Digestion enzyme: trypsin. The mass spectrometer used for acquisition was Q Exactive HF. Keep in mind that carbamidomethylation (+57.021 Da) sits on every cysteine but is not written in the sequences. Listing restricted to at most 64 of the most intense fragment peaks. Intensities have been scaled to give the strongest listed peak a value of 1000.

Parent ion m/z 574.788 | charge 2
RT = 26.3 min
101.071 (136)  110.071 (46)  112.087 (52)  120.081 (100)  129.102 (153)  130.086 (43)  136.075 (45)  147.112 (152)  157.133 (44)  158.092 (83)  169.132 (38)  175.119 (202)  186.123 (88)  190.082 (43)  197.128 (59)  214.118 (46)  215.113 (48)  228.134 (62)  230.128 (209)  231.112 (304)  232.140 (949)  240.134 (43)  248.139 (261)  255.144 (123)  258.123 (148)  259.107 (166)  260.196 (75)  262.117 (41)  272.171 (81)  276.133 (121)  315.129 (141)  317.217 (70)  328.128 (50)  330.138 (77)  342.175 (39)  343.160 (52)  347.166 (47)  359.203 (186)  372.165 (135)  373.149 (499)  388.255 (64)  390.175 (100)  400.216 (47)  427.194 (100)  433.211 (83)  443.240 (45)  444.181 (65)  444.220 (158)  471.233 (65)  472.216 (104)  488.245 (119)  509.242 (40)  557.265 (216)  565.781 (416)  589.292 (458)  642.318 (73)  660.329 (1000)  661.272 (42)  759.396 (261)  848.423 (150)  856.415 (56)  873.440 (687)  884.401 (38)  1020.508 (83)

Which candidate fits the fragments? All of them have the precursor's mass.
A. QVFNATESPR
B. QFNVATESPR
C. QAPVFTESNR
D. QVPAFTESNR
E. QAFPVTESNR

Best fit: B
Count the b and y ions that match: 8 for A, 11 for B, 2 for C, 3 for D and 4 for E.

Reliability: 0.99
Annotation:
mz,ion
660.329,y6
873.440,y8
373.149,b3-17
589.292,y5
565.781,p-18^2
759.396,y7
248.139,a2
175.119,y1
359.203,y3
259.107,b2-17
258.123,b2-18
101.071,a1
372.165,b3-18
255.144,y2-17
276.133,b2
488.245,y4
472.216,b4-17
120.081,imm(F)
390.175,b3
186.123,internal-NV-28
1020.508,y9
158.092,y1-17
272.171,y2
642.318,y6-18
471.233,b4-18
856.415,y8-17
112.087,imm(R-17)
214.118,internal-NV
262.117,internal-FN
342.175,y3-17